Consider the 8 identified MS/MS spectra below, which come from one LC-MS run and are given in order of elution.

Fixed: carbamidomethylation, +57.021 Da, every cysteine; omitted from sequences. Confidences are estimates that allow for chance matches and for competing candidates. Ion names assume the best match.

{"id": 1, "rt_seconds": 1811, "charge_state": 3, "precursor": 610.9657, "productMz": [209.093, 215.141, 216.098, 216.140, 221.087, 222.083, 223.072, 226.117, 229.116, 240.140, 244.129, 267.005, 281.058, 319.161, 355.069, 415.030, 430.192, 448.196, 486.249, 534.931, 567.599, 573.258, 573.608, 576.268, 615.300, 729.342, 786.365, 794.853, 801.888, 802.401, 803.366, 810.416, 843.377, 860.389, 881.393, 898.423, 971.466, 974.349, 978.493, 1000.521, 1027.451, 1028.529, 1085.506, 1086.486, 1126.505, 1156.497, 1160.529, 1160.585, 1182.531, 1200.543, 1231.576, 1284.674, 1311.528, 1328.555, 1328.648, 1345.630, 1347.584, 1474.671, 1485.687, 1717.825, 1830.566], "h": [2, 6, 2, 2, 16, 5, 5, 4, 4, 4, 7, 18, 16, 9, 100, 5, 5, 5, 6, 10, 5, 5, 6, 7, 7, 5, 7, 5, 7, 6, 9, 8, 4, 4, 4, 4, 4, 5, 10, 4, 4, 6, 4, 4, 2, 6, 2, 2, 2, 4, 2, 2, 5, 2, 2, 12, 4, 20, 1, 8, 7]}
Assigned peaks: 229.116 (b2), 244.129 (y2-H2O), 319.161 (y3), 430.192 (y4-H2O), 448.196 (y4), 486.249 (b4), 576.268 (y6), 729.342 (y14-NH3^2), 801.888 (y15^2), 1231.576 (y12), 1345.630 (y13), 1474.671 (y14), 1717.825 (y16)
Proposed sequence: LDKENALDRAEGAEGDK
Match confidence: 0.99
Competing matches: -
Theoretical neutral mass: 1829.8755 Da; Error: -0.1 ppm; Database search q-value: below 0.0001

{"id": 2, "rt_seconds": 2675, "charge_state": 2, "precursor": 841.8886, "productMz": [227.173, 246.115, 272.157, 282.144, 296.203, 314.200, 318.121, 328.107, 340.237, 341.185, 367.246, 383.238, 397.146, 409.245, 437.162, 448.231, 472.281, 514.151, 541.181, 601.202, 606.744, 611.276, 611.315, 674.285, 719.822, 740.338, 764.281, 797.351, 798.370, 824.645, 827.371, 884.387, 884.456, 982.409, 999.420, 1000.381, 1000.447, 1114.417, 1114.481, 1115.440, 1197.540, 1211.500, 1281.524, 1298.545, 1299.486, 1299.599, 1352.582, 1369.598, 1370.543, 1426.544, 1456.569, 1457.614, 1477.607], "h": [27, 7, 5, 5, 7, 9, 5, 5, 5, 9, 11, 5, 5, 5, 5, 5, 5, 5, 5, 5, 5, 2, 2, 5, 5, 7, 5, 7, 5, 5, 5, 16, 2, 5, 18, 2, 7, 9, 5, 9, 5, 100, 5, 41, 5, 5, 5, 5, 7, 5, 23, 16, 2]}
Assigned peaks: 227.173 (b2), 318.121 (y2-NH3), 448.231 (y3), 472.281 (b5), 740.338 (y5), 797.351 (y6), 884.387 (y7), 982.409 (y8-NH3), 999.420 (y8), 1211.500 (y10), 1281.524 (y11-NH3), 1298.545 (y11)
Proposed sequence: ILSASPDDSGEYICR
Match confidence: 0.99
Competing matches: -
Theoretical neutral mass: 1681.7618 Da; Error: +0.5 ppm; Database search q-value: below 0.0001

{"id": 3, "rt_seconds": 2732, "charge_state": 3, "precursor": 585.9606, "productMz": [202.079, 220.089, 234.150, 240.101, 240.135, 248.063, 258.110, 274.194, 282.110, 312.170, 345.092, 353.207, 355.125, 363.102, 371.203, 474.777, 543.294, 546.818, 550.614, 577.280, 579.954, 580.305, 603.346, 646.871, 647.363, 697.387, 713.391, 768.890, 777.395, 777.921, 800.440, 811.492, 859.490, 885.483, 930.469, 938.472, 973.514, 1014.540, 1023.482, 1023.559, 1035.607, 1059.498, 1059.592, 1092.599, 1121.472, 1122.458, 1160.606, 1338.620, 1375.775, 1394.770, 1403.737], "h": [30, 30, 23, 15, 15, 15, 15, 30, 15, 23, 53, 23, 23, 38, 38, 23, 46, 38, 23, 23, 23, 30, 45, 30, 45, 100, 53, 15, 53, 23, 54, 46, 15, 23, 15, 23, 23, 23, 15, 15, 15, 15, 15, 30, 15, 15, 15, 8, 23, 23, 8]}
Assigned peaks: 345.092 (b3-H2O), 363.102 (b3), 371.203 (y3), 474.777 (y8^2), 546.818 (y10^2), 579.954 (prec-H2O^3), 603.346 (y11^2), 646.871 (y12^2), 697.387 (y13^2), 768.890 (y14-NH3^2), 777.395 (y14^2), 811.492 (y7), 1035.607 (y9), 1092.599 (y10), 1375.775 (y13-H2O)
Proposed sequence: DSCTSLGSHLTILHSK
Match confidence: 0.99
Competing matches: -
Theoretical neutral mass: 1754.8621 Da; Error: -1.2 ppm; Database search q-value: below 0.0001

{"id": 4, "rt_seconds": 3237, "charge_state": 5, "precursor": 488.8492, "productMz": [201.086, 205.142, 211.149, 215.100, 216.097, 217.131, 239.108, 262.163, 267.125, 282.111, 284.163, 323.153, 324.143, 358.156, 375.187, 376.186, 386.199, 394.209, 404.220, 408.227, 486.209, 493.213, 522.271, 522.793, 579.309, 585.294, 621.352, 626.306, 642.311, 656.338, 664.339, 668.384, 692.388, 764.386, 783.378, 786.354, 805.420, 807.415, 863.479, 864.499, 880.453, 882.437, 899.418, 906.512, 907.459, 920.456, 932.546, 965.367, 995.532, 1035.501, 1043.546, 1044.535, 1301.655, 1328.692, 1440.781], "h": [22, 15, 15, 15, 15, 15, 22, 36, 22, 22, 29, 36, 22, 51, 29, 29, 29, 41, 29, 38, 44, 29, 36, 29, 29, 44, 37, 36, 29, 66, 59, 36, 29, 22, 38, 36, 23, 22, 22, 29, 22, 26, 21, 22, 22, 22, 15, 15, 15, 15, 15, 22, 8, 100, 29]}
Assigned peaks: 358.156 (b3), 408.227 (y3), 486.209 (b4), 522.271 (y8^2), 664.339 (y11^2), 668.384 (y5), 805.420 (y6), 899.418 (b8), 1043.546 (y8), 1440.781 (y12)
Proposed sequence: YGHQVAENTIGNIHTHFINFK
Match confidence: 0.90
Competing matches: -
Theoretical neutral mass: 2439.2084 Da; Error: +0.5 ppm; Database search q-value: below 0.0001

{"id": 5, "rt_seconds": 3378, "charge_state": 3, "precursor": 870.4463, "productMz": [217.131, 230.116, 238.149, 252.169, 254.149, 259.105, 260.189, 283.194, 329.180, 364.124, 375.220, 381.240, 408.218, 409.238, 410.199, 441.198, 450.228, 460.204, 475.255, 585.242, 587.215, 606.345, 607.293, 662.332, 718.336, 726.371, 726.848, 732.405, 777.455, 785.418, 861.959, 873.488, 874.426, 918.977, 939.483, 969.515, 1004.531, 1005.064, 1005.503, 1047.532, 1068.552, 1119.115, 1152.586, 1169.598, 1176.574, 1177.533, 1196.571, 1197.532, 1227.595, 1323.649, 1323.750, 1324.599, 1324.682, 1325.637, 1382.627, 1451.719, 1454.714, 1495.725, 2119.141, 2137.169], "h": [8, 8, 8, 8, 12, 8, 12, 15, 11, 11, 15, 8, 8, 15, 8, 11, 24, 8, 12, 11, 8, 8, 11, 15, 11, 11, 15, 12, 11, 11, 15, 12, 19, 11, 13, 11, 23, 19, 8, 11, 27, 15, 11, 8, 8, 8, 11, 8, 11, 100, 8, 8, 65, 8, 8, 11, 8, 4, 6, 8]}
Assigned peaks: 259.105 (b4), 329.180 (internal GVTA), 662.332 (y13^2), 726.371 (y14^2), 861.959 (y17^2), 939.483 (y9), 1004.531 (y20^2), 1068.552 (y10), 1119.115 (y22^2), 1169.598 (y11), 1323.649 (y13), 2119.141 (y21-NH3)
Proposed sequence: GSGGNTQATITGLKPGTEYGIGVTAMK
Match confidence: 0.90
Competing matches: -
Theoretical neutral mass: 2608.3167 Da; Error: +0.2 ppm; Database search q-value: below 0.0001

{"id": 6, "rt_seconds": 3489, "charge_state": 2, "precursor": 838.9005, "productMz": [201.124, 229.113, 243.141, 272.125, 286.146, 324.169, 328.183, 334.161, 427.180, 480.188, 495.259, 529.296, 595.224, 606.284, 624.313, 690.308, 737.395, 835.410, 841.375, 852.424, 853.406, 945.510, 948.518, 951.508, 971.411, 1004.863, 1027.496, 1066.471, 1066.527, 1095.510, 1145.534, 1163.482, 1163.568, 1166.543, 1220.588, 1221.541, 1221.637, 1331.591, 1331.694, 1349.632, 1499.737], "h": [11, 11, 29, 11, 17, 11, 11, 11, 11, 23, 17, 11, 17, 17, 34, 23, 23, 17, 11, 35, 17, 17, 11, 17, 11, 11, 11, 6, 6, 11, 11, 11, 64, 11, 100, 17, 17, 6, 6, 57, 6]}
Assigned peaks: 495.259 (y5), 737.395 (y7), 852.424 (y8), 1163.568 (y11), 1220.588 (y12), 1349.632 (y13)
Proposed sequence: VDIEGPDVDIEGSGFK
Match confidence: 0.90
Competing matches: -
Theoretical neutral mass: 1675.7941 Da; Error: -4.6 ppm; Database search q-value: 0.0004; Organism: Oncorhynchus mykiss

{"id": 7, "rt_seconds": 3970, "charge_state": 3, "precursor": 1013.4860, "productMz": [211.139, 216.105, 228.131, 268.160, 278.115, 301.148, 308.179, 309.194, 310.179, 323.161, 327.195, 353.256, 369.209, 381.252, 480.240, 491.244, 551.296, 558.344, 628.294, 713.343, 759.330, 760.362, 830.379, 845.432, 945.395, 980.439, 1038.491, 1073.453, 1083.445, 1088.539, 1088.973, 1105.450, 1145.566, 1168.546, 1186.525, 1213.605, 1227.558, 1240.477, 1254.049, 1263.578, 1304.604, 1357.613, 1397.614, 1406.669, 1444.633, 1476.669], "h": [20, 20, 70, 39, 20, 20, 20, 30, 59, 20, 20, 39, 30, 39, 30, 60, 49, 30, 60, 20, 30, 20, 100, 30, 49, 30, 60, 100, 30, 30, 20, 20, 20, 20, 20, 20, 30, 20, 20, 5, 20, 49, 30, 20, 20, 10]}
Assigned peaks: 228.131 (b2), 309.194 (b3-H2O), 310.179 (b3-NH3), 327.195 (b3), 369.209 (internal TPIG), 491.244 (y4), 628.294 (y5), 759.330 (y6), 830.379 (y7), 845.432 (b8-H2O), 945.395 (y8), 980.439 (y18-H2O^2), 1073.453 (y9), 1168.546 (y10-H2O), 1186.525 (y10), 1213.605 (b12-H2O), 1254.049 (y23-NH3^2), 1304.604 (y24-NH3^2), 1357.613 (y12), 1397.614 (y26-NH3^2), 1444.633 (y13)
Proposed sequence: QVVSTAYNTPIGLYSSGNIQDAMHGQMR
Match confidence: 0.90
Competing matches: -
Theoretical neutral mass: 3037.4386 Da; Error: -0.8 ppm; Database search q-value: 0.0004

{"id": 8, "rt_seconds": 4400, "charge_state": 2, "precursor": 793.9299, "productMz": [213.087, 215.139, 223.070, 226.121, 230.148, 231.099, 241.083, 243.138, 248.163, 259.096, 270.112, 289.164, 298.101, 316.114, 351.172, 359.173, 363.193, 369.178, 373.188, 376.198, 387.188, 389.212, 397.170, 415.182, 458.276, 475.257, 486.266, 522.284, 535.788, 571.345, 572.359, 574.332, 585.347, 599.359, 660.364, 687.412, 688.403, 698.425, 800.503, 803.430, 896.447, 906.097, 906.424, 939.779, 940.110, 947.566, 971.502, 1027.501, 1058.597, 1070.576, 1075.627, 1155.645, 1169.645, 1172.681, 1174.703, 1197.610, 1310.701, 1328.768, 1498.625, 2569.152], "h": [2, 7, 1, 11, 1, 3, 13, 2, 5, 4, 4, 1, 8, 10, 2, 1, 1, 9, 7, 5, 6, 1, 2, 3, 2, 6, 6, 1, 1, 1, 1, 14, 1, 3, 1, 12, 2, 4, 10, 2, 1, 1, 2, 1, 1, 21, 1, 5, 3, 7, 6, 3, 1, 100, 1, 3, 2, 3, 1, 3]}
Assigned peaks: 226.121 (internal PQ), 231.099 (a2), 241.083 (b2-H2O), 259.096 (b2), 289.164 (y3), 298.101 (b3-H2O), 316.114 (b3), 359.173 (y4-NH3), 373.188 (internal PQF), 376.198 (y4), 387.188 (a4), 397.170 (b4-H2O), 415.182 (b4), 475.257 (y5), 574.332 (y6), 599.359 (internal PQFLI), 687.412 (y7), 698.425 (internal PQFLIV), 800.503 (y8), 947.566 (y9), 1058.597 (y10-NH3), 1075.627 (y10), 1155.645 (y11-NH3), 1172.681 (y11), 1328.768 (y13)
Proposed sequence: EEGVPQFLIVVSGGR
Match confidence: 0.99
Competing matches: -
Theoretical neutral mass: 1585.8464 Da; Error: -0.7 ppm; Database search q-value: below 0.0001

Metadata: Sample organism: Oncorhynchus mykiss. Recorded for this sample: material: posterior intestinal mucosa; treatment: mock exposure (sterile tryptic soya broth); time: 3 days post exposure; extract: FASP tryptic digest. The digest was prepared with trypsin. Instrument for these spectra: TripleTOF 5600.